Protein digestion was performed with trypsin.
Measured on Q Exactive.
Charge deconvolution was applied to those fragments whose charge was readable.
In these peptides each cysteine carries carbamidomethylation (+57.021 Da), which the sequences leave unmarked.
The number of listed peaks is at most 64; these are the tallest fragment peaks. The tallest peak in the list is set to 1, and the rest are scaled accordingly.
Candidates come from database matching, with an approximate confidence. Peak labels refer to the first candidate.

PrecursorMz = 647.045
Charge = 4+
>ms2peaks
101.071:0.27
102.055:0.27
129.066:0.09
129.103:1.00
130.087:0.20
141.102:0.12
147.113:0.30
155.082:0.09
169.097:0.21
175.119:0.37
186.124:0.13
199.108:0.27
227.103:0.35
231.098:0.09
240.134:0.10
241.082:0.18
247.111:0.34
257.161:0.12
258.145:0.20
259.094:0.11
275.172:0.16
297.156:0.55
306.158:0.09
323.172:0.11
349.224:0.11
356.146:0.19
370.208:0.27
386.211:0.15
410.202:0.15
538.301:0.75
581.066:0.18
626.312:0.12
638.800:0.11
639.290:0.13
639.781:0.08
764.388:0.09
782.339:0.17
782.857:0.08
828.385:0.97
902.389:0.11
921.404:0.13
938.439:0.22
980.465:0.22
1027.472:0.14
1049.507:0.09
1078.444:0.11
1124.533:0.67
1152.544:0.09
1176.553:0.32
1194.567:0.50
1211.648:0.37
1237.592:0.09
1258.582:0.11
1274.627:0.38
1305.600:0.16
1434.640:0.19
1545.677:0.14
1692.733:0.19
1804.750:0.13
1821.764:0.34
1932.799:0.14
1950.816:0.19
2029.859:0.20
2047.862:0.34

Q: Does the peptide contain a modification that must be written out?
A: Modifications to report: none.

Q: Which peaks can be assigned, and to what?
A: 147.11 (y1); 275.17 (y2); 1176.55 (y10); 1305.60 (y11); 1434.64 (y12); 782.34 (y13 2+); 1692.73 (y14); 1821.76 (y15); 1950.82 (y16); 2047.86 (y17); 370.21 (b4); 538.30 (b6); 764.39 (b8); 129.10 (y1-H2O); 130.09 (y1-NH3); 257.16 (y2-H2O); 258.15 (y2-NH3); 1545.68 (y13-H2O); 1804.75 (y15-NH3); 902.39 (y15-H2O 2+); 1932.80 (y16-H2O); 2029.86 (y17-H2O); 199.11 (b2-NH3); 323.17 (int(GPPA)); 356.15 (int(PEE)); 101.07 (Q immonium); 102.06 (E immonium)

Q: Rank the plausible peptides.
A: KSGPPAPEEEEEEERQSGNTEQK [0.99]

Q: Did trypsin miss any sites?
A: Count: 2. Location: after K1 and R15.

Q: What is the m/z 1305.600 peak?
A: m/z 1305.600 is y11: the last 11 residues (EERQSGNTEQK), charge 1+.